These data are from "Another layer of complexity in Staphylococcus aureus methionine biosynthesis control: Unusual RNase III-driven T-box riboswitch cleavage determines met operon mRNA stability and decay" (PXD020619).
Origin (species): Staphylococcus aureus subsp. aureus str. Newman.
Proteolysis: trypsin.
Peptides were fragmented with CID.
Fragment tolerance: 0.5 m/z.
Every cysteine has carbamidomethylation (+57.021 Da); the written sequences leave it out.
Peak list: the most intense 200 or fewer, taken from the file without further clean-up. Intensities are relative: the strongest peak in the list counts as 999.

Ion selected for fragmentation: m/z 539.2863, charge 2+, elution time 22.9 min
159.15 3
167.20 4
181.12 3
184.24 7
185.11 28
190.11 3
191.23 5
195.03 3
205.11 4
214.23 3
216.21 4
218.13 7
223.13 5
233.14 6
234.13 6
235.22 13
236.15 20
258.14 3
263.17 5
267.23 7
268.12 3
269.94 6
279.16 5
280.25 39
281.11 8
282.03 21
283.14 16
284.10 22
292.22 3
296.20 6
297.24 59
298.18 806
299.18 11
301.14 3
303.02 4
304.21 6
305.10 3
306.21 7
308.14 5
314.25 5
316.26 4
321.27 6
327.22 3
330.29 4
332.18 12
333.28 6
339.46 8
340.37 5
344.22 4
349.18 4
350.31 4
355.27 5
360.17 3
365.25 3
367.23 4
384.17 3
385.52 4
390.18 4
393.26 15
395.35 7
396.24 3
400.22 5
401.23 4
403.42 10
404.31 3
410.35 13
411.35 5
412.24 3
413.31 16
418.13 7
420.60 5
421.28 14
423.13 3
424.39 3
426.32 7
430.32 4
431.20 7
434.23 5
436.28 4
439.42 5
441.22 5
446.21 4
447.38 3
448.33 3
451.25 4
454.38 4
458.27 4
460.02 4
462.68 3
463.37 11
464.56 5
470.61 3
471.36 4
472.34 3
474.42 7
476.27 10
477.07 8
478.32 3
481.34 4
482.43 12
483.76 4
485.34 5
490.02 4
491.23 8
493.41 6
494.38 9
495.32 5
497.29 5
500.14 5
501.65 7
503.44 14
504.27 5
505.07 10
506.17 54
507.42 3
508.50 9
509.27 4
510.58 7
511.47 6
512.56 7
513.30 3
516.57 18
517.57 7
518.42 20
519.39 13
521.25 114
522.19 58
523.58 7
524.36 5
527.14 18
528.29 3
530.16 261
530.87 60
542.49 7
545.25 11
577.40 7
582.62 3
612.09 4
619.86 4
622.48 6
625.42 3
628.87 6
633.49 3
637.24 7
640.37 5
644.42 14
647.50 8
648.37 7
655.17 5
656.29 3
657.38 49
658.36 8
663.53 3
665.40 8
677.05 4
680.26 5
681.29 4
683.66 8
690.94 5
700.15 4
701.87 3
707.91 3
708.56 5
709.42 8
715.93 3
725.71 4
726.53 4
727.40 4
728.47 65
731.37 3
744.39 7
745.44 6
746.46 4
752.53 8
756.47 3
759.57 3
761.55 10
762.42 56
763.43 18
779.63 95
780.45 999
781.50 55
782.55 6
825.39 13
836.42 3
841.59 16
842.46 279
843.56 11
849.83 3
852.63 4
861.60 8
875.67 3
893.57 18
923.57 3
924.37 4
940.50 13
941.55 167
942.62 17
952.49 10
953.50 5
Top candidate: K[Label:13C(6)15N(2)]VNADEDLR[Label:13C(6)15N(4)]
Certainty: firm, 99%
Other possibilities: none
Molecular formula: C31[13C]12H74N8[15N]6O17; Error: -0.1 ppm; Explained intensity: 65%; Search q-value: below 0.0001; From protein: Ribonucleoside-diphosphate reductase (nrdE, A0A0H3KF30); Protein positions: 284-292; Observed mass: 1076.558 Da
Peak assignments:
- y1, 185.11
- b2, 236.15
- y2-H2O, 280.25
- y2, 298.18
- b5-H2O, 518.42
- precursor-H2O++, 530.16
- y5, 657.38
- y5 iso1, 658.36
- y6, 728.47
- b7-H2O, 762.42
- b7-H2O iso1, 763.43
- b7, 780.45
- b7 iso1, 781.50
- y7, 842.46
- y7 iso1, 843.56
- y8, 941.55
- y8 iso1, 942.62